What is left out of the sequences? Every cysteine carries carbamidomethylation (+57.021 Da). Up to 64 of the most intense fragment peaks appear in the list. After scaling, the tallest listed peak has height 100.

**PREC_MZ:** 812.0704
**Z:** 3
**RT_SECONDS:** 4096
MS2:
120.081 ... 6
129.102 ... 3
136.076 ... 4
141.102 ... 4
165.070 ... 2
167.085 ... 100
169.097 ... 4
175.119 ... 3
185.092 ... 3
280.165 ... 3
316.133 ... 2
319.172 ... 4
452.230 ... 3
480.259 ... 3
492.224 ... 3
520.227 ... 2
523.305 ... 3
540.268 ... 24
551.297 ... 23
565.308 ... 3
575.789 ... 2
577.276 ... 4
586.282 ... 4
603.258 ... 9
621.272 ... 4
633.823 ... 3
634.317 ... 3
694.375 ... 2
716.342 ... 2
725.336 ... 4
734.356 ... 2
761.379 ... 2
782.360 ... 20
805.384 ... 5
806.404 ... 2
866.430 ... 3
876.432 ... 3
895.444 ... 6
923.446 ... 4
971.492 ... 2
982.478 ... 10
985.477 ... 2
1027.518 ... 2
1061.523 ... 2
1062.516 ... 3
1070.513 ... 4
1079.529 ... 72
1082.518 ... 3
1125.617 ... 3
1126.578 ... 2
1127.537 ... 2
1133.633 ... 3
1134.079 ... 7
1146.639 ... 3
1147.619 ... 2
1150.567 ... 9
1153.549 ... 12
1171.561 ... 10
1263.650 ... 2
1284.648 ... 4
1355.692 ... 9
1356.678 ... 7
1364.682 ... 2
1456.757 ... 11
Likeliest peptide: APPWVPAM[Oxidation]GFTLAPSLGCFVGSR
Confidence: very strong
Share of listed intensity explained: 56% | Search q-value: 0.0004 | Organism: Homo sapiens | Precursor neutral mass: 2433.189 Da
Ions assigned:
120.081  immonium F
141.102  a(2)
169.097  b(2)
175.119  y(1)
185.092  int(PS)
316.133  int(PAM[Oxidation])
319.172  y(3)
452.230  b(4)
480.259  int(PPWV)
523.305  a(5)
540.268  y(10)(2+)
551.297  b(5)
565.308  y(5)
575.789  y(11)(2+)
621.272  int(PAM[Oxidation]GFT)
725.336  y(6)
782.360  y(7)
806.404  prec-NH3(3+)
866.430  b(8)
895.444  y(8)
923.446  b(9)
982.478  y(9)
1061.523  y(10)-H2O
1062.516  y(10)-NH3
1070.513  b(10)
1079.529  y(10)
1150.567  y(11)
1153.549  b(11)-H2O
1171.561  b(11)
1263.650  y(12)
1284.648  b(12)
1355.692  b(13)

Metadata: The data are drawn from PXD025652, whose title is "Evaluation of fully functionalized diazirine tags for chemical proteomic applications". Organism(s): Homo sapiens. Digestion protease: trypsin. The measurements used Orbitrap Fusion Lumos as the mass spectrometer and HCD for fragmentation.